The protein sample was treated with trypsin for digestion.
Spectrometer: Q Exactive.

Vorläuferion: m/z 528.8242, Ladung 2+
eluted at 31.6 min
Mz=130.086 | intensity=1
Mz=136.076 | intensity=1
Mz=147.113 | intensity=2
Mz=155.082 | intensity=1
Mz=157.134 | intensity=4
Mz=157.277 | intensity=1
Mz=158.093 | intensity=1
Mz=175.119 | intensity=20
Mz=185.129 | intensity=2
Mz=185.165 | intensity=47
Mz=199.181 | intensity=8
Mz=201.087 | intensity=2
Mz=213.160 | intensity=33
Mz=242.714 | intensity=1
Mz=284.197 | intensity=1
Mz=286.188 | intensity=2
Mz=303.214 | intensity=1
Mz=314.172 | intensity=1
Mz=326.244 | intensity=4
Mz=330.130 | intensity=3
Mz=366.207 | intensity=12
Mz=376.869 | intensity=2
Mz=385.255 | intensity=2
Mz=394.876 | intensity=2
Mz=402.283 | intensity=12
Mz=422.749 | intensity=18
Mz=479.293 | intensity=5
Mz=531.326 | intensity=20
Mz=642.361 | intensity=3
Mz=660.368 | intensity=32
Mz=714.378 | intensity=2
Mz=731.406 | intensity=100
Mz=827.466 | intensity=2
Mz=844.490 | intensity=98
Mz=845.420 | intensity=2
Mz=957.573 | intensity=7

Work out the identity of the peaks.
internal IA-28 = 157.134, y1-17 = 158.093, y1 = 175.119, internal IA = 185.129, a2 = 185.165, internal AE = 201.087, b2 = 213.160, y2-17 = 286.188, y2 = 303.214, internal IAE = 314.172, b3 = 326.244, internal AEE = 330.130, y6(2+) = 366.207, y3-17 = 385.255, y3 = 402.283, y7(2+) = 422.749, y8(2+) = 479.293, y4 = 531.326, y5-18 = 642.361, y5 = 660.368, y6-17 = 714.378, y6 = 731.406, y7-17 = 827.466, y7 = 844.490, y8 = 957.573

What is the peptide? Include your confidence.
VLIAEEVKR [99%]

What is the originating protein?
Titin (Ttn, A2ASS6), residues 34791 to 34799.

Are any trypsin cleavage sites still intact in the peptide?
missed=1; after K8.